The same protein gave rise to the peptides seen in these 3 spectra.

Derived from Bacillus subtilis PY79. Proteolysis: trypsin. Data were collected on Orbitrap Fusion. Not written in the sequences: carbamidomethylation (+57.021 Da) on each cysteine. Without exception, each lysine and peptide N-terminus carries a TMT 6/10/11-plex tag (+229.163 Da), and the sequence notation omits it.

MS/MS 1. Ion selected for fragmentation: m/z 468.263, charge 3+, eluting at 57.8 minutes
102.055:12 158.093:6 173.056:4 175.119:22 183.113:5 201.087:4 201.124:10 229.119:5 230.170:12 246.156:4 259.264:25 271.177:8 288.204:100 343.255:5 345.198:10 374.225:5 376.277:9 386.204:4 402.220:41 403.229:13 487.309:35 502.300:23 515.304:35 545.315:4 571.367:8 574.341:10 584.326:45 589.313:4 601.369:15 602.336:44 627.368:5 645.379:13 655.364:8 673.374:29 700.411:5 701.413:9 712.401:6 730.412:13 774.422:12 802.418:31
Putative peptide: DGISAEVVDLR - 0.99
Assignments:
ion	m/z
E immonium	102.055
y1-NH3	158.093
y1	175.119
int(IS-H2O)	183.113
int(AE)	201.087
int(IS)	201.124
int(EV)	229.119
intact tag	230.170
y2-NH3	271.177
y2	288.204
b1	345.198
a2	374.225
y3-NH3	386.204
b2	402.220
y3	403.229
a3	487.309
y4	502.300
b3	515.304
a4	574.341
b4-H2O	584.326
y5	601.369
b4	602.336
a5	645.379
b5-H2O	655.364
b5	673.374
y6-H2O	712.401
y6	730.412
a6	774.422
b6	802.418

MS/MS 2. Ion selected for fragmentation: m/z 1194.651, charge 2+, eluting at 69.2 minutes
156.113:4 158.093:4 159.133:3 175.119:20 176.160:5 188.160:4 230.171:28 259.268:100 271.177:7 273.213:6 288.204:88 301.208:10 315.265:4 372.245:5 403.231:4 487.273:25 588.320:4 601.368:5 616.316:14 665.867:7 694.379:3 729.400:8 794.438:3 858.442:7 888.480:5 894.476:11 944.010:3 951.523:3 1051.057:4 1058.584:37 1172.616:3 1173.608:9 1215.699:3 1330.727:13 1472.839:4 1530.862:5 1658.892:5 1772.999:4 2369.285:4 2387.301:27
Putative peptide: AADELEKDGISAEVVDLR - 0.99
Assignments:
ion	m/z
y1-NH3	158.093
y1	175.119
intact tag	230.171
y2-NH3	271.177
a1	273.213
y2	288.204
b1	301.208
b2	372.245
y3	403.231
b3	487.273
a4	588.320
y5	601.368
b4	616.316
b9++	694.379
b5	729.400
b11++	794.438
b6	858.442
y8	888.480
b13++	894.476
b14++	944.010
y15++	951.523
b16++	1051.057
y10	1058.584
y11	1173.608
b7	1215.699
b8	1330.727
y12	1530.862
b12	1658.892
y14	1772.999

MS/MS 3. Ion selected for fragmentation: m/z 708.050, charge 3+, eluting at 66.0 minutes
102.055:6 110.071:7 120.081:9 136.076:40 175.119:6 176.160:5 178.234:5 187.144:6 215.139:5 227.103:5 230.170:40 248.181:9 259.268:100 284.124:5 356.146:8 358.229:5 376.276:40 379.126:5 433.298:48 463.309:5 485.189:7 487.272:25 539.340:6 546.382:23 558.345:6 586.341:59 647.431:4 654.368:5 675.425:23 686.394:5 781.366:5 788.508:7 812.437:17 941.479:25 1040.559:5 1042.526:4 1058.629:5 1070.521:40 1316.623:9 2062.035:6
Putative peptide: QEVPEEEYTIELGK - 0.99
Assignments:
ion	m/z
E immonium	102.055
Y immonium	136.076
int(TI-CO)	187.144
int(TI)	215.139
int(PE)	227.103
intact tag	230.170
int(PEE)	356.146
b1	358.229
y1	376.276
y2	433.298
int(PEEE)	485.189
b2	487.272
y3	546.382
a3	558.345
b3	586.341
y4	675.425
y5	788.508
b5	812.437
b6	941.479
a7	1042.526
b7	1070.521
b9-H2O	1316.623

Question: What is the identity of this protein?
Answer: Pyruvate dehydrogenase E1 component subunit beta (pdhB, P21882).

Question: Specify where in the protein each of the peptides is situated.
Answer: QEVPEEEYTIELGK (182-195), AADELEKDGISAEVVDLR (220-237), DGISAEVVDLR (227-237).

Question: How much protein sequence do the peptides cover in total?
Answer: Coverage 10% (32/325 residues).